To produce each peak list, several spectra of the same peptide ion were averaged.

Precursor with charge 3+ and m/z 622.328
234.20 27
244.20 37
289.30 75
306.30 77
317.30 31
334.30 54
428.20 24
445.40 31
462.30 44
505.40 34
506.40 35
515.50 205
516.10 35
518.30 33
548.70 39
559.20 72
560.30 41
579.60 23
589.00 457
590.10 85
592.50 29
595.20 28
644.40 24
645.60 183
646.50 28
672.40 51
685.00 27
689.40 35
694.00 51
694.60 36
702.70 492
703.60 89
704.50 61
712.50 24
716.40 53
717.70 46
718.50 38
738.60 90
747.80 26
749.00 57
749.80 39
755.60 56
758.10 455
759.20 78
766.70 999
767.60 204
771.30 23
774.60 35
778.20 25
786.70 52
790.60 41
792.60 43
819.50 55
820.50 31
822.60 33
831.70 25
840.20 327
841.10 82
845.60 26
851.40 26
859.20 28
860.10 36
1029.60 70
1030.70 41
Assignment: WFQNLFPTDVVQRSK (99%)
Intensity explained: 55% | Source protein: Putative alanine aminotransferase (alt1, Q10334) | Position in protein: 95-109
Annotation: 234.20 (y_2) | 518.30 (y_4) | 716.40 (y_6) | 1029.60 (y_9) | 515.50 (y_9²⁺) | 589.00 (y_10²⁺) | 645.60 (y_11²⁺) | 702.70 (y_12²⁺) | 766.70 (y_13²⁺) | 840.20 (y_14²⁺) | 334.30 (b_2) | 462.30 (b_3) | 689.40 (b_5) | 738.60 (b_12²⁺) | 860.10 (b_14²⁺) | 1030.70 (y_9 M+1)

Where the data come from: Species of origin: Schizosaccharomyces pombe. Acquired with CID fragmentation. Fragment tolerance: 0.5 m/z.